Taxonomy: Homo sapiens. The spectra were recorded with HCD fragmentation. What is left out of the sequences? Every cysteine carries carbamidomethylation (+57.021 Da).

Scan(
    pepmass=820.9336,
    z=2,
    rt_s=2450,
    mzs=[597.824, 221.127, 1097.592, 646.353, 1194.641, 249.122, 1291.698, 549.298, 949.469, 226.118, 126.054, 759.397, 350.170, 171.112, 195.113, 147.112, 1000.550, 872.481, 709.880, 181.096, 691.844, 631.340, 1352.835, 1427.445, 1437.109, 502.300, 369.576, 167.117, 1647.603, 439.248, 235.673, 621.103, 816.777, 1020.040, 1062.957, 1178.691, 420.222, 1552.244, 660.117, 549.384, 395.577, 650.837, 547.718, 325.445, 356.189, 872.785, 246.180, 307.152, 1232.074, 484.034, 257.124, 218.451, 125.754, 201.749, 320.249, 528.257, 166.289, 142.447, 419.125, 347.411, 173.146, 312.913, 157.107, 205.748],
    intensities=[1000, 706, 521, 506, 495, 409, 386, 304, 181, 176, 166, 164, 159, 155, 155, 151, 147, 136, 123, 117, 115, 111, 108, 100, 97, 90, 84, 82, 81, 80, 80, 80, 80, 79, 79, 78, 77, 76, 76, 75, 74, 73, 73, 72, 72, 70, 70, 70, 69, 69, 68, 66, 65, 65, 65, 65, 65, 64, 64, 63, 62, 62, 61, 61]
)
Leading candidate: TFTPPPQLQQ(deam)QQVK (strong, 85%); TFTPPPQLQQQ(deam)QVK (very weak, 5%)
Positional isomers that this scan does not fully resolve.
Backbone bonds with an ion: 11 of 13
Protein match: Small proline-rich protein 3 (SPRR3, Q9UBC9)
Order taken from the database: T1-F2
Assigned peaks (best match):
597.824 y10^2+
221.127 a2
1097.592 y9
646.353 y11^2+
1194.641 y10
249.122 b2
1291.698 y11
549.298 y9^2+
226.118 internal-PQ
759.397 y6
350.170 b3
195.113 internal-PP
147.112 y1
1000.550 y8
872.481 y7
631.340 y5
502.300 y4
167.117 internal-PP-CO
420.222 internal-PPPQ
356.189 internal-QQV
246.180 y2
257.124 internal-QQ